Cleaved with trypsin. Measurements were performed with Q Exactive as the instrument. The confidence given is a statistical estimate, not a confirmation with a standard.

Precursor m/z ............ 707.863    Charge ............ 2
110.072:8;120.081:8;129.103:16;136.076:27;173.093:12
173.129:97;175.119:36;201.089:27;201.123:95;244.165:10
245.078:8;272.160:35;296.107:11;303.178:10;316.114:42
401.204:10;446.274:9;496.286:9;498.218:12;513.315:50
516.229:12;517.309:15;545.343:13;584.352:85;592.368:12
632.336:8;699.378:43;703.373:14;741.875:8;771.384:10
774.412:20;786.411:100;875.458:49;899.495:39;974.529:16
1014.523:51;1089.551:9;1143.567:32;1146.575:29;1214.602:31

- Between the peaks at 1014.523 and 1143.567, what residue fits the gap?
  The gap is 129.044, which matches glutamate (E), residue mass 129.043.

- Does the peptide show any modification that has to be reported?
  No, nothing to report.

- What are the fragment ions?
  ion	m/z
y1	175.12
y3	303.18
y5	513.32
y6	584.35
y7	699.38
y8	786.41
y9	899.50
y10	1014.52
y11	1143.57
y12	1214.60
b2	201.12
b3	272.16
b4	401.20
b5	516.23
y5-NH3	496.29
b5-H2O	498.22
a2	173.13
a3	244.17
internal-AE-CO	173.09
internal-AE	201.09
internal-ED	245.08
internal-AED	316.11

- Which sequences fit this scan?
  SLAEDLSDAPLGAR (prob. 99%)
Probably co-isolated: VGIGDVTAADIASAR (2+, m/z 708.38): y5 517.31, y6 632.34, y7 703.37, y8 774.41, y9 875.46, y10 974.53, y11 1089.55, y12 1146.58